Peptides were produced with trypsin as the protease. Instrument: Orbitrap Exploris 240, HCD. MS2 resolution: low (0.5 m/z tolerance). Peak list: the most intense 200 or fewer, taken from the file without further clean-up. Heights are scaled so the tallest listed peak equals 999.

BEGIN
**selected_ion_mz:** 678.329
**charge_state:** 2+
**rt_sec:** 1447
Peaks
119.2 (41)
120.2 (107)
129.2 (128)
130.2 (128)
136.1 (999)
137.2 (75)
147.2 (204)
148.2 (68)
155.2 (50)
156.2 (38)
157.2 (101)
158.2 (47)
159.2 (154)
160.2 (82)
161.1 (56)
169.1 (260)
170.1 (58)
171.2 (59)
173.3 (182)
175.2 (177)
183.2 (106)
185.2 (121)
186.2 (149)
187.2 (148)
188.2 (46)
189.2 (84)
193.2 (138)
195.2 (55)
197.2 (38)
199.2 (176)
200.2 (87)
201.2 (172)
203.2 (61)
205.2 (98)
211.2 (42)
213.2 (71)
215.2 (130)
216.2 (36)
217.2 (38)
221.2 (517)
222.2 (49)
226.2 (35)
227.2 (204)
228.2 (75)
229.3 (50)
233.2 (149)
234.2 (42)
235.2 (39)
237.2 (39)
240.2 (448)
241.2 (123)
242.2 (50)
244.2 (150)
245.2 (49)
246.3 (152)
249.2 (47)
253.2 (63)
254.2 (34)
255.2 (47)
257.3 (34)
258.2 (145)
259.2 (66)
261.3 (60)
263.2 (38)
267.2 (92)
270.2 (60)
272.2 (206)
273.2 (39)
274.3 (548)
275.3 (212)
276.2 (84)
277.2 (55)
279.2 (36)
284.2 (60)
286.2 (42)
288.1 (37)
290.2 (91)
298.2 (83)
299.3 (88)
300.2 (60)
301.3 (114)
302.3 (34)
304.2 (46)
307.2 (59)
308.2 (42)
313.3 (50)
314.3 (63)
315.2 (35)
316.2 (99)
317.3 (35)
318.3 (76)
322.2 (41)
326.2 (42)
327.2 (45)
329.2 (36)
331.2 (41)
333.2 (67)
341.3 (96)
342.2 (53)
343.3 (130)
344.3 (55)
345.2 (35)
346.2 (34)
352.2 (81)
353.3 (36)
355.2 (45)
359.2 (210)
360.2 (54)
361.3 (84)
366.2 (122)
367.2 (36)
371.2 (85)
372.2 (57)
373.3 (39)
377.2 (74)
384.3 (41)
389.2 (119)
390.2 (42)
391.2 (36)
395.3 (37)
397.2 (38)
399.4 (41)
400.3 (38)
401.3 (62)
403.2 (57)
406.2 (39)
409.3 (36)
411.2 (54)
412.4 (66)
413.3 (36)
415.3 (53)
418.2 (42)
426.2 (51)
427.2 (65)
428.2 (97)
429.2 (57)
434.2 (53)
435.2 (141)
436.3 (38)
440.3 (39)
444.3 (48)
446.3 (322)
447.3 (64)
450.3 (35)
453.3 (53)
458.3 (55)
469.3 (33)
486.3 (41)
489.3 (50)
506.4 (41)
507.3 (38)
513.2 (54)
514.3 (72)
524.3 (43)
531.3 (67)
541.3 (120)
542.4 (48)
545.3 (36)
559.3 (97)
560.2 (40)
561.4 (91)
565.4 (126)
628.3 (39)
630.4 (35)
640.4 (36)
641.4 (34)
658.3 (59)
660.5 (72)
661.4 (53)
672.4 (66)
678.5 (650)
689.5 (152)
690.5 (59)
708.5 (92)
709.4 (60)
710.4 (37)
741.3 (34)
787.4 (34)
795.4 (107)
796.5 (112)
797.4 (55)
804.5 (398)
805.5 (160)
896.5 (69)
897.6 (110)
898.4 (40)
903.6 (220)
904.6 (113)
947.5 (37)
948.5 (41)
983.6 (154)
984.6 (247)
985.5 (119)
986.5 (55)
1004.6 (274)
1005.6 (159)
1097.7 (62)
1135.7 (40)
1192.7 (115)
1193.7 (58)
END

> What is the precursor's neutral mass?
The calculation (m/z − 1.00728) × 2 returns 1354.643 Da.

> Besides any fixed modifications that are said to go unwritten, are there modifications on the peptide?
No, nothing to report.

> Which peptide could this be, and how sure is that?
{"YGMTVDQDSLVK": "secure"}

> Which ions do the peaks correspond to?
129.2: y1-H2O; 130.2: y1-NH3; 147.2: y1; 193.2: a2; 203.2: b2-H2O; 221.2: b2; 246.3: y2; 352.2: b3; 359.2: y3; 360.2: y3 isotope; 435.2: b4-H2O; 436.3: b4-H2O isotope; 446.3: y4; 447.3: y4 isotope; 453.3: b4; 524.3: a5; 561.4: y5; 672.4: y6-NH3; 689.5: y6; 690.5: y6 isotope; 787.4: y7-NH3; 795.4: b7; 804.5: y7; 805.5: y7 isotope; 903.6: y8; 904.6: y8 isotope; 1004.6: y9; 1005.6: y9 isotope; 1135.7: y10; 1192.7: y11; 1193.7: y11 isotope

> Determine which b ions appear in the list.
b2, b3, b4 and b7.

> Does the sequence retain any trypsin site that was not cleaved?
Zero.

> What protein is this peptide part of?
Elongation factor Ts, mitochondrial (408352, A0A7M7GU89), residues 123 to 134.